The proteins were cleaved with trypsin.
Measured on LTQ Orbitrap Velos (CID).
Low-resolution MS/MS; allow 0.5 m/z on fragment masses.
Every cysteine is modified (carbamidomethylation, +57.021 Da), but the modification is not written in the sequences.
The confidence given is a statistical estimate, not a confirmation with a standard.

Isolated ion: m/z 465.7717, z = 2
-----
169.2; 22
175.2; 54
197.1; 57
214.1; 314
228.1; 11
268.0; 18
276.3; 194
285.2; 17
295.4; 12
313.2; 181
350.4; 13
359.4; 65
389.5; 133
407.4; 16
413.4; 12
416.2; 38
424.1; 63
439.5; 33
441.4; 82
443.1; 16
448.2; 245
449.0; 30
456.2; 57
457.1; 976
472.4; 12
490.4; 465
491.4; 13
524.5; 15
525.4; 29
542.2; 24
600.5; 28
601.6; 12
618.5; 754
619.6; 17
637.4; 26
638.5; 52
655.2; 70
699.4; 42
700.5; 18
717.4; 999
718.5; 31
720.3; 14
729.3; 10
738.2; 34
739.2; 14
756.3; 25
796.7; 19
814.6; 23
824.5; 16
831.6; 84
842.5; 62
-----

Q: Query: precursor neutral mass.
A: 929.529 Da [(m/z − 1.00728) × 2].

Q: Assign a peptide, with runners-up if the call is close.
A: VNVQTLTR, 99%

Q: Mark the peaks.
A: 175.2 y1 | 197.1 b2-NH3 | 214.1 b2 | 276.3 y2 | 313.2 b3 | 359.4 y6 2+ | 389.5 y3 | 441.4 b4 | 457.1 precursor-H2O 2+ | 490.4 y4 | 491.4 y4 isotope | 525.4 b5-NH3 | 542.2 b5 | 600.5 y5-H2O | 601.6 y5-H2O isotope | 618.5 y5 | 619.6 y5 isotope | 637.4 b6-H2O | 638.5 b6-NH3 | 699.4 y6-H2O | 717.4 y6 | 718.5 y6 isotope | 756.3 b7 | 814.6 y7-NH3 | 831.6 y7